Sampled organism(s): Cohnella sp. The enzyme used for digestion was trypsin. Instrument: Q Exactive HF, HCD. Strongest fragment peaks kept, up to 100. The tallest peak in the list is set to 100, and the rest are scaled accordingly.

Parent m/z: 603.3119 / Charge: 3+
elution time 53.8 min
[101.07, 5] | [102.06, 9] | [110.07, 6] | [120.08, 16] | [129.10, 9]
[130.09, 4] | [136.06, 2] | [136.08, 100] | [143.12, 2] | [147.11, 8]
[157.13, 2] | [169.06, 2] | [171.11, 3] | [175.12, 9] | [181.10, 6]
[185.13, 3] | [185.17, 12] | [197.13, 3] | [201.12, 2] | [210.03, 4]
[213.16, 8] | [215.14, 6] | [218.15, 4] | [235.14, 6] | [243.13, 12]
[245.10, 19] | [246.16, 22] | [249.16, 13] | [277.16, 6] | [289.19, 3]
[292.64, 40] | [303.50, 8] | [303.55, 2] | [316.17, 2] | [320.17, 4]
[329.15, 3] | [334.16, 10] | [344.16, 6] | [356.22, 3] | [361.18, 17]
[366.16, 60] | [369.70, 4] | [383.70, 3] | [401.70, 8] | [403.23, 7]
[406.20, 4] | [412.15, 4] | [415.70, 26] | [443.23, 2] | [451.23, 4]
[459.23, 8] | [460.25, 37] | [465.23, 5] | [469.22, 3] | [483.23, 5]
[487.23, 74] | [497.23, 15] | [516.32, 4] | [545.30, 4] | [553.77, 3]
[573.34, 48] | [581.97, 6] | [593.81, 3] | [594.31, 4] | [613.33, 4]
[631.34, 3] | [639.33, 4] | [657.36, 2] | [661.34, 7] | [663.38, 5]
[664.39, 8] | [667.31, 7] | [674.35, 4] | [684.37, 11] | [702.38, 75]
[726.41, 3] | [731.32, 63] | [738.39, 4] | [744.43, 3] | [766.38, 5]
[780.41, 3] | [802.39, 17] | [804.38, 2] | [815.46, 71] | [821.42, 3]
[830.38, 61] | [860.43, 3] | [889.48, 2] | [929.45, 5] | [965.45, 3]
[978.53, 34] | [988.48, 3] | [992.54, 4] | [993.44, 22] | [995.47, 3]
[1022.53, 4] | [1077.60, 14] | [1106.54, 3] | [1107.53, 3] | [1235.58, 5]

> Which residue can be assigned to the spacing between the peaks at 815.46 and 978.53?
Peak-to-peak difference 163.07; matches tyrosine (Y), residue mass 163.06.

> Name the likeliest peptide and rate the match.
RGDSAPM(+15.99)VYLELVDRA (highly likely)

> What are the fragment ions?
102.06 -> Imm-E | 136.08 -> Imm-Y | 181.10 -> y(3)++ | 185.17 -> int(LV-CO) | 213.16 -> int(LV) | 215.14 -> int(LE-CO) | 243.13 -> int(LE) | 245.10 -> int(PM(+15.99)) | 246.16 -> y(2) | 249.16 -> int(YL-CO) | 277.16 -> int(YL) | 292.64 -> b(6)++ | 344.16 -> y(3)-NH3 | 356.22 -> int(LEL) | 361.18 -> y(3) | 366.16 -> b(7)++ | 406.20 -> int(YLE) | 415.70 -> b(8)++ | 443.23 -> y(4)-NH3 | 459.23 -> a(5) | 460.25 -> y(4) | 469.22 -> b(5)-H2O | 487.23 -> b(5) | 497.23 -> b(9)++ | 553.77 -> b(10)++ | 573.34 -> y(5) | 581.97 -> precursor-CH4SO+++ | 661.34 -> y(11)++ | 667.31 -> b(7)-CH4SO | 684.37 -> y(6)-H2O | 702.38 -> y(6) | 731.32 -> b(7) | 766.38 -> b(8)-CH4SO | 802.39 -> a(8) | 815.46 -> y(7) | 830.38 -> b(8) | 929.45 -> b(9)-CH4SO | 965.45 -> a(9) | 978.53 -> y(8) | 993.44 -> b(9) | 1077.60 -> y(9) | 1106.54 -> b(10) | 1107.53 -> b(10) M+1 | 1235.58 -> b(11)

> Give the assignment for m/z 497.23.
That peak, m/z 497.23, is b(9)++: the first 9 residues (RGDSAPMVY), charge 2+.